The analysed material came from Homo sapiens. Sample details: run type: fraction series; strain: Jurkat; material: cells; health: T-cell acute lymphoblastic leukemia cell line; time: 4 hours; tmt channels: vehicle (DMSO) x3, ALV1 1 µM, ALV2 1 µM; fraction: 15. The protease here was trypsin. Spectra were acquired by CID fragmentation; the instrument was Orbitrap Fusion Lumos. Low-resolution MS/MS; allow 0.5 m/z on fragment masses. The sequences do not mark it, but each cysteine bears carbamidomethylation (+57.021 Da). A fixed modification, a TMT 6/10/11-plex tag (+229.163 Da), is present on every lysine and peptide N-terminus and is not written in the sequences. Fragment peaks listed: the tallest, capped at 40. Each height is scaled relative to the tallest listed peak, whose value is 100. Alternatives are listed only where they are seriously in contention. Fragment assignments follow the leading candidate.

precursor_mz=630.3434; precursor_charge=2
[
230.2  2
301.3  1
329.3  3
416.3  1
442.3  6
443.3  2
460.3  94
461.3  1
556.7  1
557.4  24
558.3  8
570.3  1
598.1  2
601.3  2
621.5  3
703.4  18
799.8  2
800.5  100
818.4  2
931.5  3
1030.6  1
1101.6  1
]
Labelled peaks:
m/z 460.3: y4
m/z 703.4: y7 +AGD
m/z 931.5: y9 +LD
m/z 329.3: b1 +V
m/z 442.3: b2 +L
m/z 557.4: b3 +D
m/z 800.5: b6 +AGD
m/z 301.3: a1
m/z 621.5: precursor-H2O^2
m/z 461.3: y4 iso1
Call: VLDAGDPTSR
P(correct): 0.90
Not ruled out: n/a
Formula: C50[13C]4H91N14[15N]O19
Monoisotopic mass: 1258.6720 Da
Error: +0.2 ppm
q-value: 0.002
Protein: T-cell surface glycoprotein CD5 (CD5, P06127)
Taxon: Homo sapiens
Neutral mass: 1258.672 Da
Order taken from the database: A4-D6, P7-R10